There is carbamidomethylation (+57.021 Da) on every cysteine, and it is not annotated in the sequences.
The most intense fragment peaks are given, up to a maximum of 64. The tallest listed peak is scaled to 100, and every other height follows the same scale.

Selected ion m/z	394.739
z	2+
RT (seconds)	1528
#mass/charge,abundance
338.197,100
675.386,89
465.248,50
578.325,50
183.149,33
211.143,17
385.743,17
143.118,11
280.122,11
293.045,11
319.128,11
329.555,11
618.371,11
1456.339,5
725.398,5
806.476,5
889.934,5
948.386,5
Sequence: LPIGFGGK (90%)
Matched intensity: 65%; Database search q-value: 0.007; Protein: Septum site-determining protein minD homolog, chloroplastic (LOC101510558, A0A1S2Z191); Position in protein: 157-164; Protein's organism: Cicer arietinum; Order not shown by the fragments: G4-K8
Assigned peaks:
| m/z | ion |
|---|---|
| 338.197 | y7 2+ |
| 675.386 | y7 |
| 465.248 | y5 |
| 183.149 | a2 |
| 211.143 | b2 |

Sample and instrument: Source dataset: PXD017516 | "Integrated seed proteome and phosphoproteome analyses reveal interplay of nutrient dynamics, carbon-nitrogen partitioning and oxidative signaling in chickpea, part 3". The analysed material came from Cicer arietinum. Digestion of the proteins employed trypsin. Data were collected on TripleTOF 6600.